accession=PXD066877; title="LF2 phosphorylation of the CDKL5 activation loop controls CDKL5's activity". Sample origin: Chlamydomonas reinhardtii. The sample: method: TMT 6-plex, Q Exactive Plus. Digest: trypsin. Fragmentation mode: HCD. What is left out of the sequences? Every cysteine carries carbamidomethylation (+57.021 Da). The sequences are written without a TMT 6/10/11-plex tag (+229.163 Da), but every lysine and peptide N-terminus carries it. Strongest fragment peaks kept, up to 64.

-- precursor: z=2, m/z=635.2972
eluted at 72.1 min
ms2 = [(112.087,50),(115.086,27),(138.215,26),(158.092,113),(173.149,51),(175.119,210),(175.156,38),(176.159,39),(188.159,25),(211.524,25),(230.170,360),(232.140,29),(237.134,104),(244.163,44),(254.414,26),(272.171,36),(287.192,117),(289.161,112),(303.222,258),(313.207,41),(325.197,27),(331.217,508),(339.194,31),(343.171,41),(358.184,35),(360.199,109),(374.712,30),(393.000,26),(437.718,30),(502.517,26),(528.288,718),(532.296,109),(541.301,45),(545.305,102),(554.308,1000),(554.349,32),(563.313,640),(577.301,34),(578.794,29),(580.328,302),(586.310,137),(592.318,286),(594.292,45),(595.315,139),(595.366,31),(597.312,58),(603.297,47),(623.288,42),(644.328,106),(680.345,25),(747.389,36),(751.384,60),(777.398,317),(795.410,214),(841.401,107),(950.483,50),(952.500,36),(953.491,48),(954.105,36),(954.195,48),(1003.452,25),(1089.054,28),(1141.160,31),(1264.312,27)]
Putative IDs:
1) TPM(+15.99)S(+79.97)PAAGGR [confident]
Modified residues: oxidation on M3 and phosphorylation on S4 | Molecular formula: C46[13C]4H86N14[15N]O19PS | Monoisotopic mass: 1268.5787 Da | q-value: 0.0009 | Source protein: Flagellar associated protein (CHLRE_10g454700v5, A0A2K3DBF1) | Location: 609-618 | Species: Chlamydomonas reinhardtii | Order not shown by the fragments: P2-S4, P5-A6
Peaks accounted for: 528.288 = y6, 331.217 = b1, 230.170 = whole tag, 303.222 = a1, 175.119 = y1, 586.310 = prec-98^2+, 158.092 = y1-17, 289.161 = y3, 360.199 = y4, 841.401 = y9-98, 644.328 = b4-98, 597.312 = y7-98, 112.087 = immonium R-17, 603.297 = prec-64^2+, 343.171 = y4-17, 232.140 = y2